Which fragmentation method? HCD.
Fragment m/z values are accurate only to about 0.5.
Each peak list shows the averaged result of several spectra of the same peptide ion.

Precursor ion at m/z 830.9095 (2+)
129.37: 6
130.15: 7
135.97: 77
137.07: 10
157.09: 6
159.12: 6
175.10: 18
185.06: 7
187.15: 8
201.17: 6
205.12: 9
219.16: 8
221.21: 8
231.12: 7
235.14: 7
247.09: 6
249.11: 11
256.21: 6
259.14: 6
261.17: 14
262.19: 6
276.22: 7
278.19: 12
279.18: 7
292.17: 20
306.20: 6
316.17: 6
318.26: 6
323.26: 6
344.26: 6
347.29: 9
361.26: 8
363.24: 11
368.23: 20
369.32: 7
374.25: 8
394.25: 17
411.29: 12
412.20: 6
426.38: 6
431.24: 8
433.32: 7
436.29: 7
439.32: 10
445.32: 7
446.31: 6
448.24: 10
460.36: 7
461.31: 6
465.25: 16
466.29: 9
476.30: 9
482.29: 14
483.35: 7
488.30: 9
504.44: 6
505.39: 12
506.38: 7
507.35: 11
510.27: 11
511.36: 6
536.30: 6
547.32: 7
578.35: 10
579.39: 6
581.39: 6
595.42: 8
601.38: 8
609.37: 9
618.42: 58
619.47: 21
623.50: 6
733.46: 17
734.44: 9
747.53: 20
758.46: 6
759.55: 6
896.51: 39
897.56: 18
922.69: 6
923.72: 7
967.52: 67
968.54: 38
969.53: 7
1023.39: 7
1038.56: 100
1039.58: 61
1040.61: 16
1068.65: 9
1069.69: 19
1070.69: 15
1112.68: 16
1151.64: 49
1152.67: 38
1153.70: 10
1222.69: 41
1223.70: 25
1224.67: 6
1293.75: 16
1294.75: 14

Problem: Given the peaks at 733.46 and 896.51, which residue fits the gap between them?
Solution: With a residue mass of 163.06, tyrosine (Y) matches the gap of 163.05.

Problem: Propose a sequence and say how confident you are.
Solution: FGYAALAAYDLGSWR, very strong, 99%

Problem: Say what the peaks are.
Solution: 175.10 [y1]; 361.26 [y2]; 448.24 [y3]; 505.39 [y4]; 618.42 [y5]; 733.46 [y6]; 896.51 [y7]; 967.52 [y8]; 1038.56 [y9]; 1151.64 [y10]; 1222.69 [y11]; 1293.75 [y12]; 205.12 [b2]; 368.23 [b3]; 439.32 [b4]; 510.27 [b5]; 623.50 [b6]; 157.09 [y1-18]; 344.26 [y2-17]; 431.24 [y3-17]; 488.30 [y4-17]; 601.38 [y5-17]; 187.15 [b2-18]; 747.53 [b8-18]; 411.29 [a4]; 482.29 [a5]; 595.42 [a6]; 135.97 [imm Y]; 159.12 [imm W]; 369.32 [b3 13C]; 619.47 [y5 13C]; 734.44 [y6 13C]; 897.56 [y7 13C]; 968.54 [y8 13C]; 1039.58 [y9 13C]; 1152.67 [y10 13C]; 1223.70 [y11 13C]; 1294.75 [y12 13C]

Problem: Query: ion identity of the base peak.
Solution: The ion y9 gives the peak at m/z 1038.56; it corresponds to the last 9 residues (AAYDLGSWR), charge 1+.

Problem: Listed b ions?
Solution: b2, b3, b4, b5 and b6.

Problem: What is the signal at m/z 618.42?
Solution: The peak at m/z 618.42 is y5: the last 5 residues (LGSWR), charge 1+.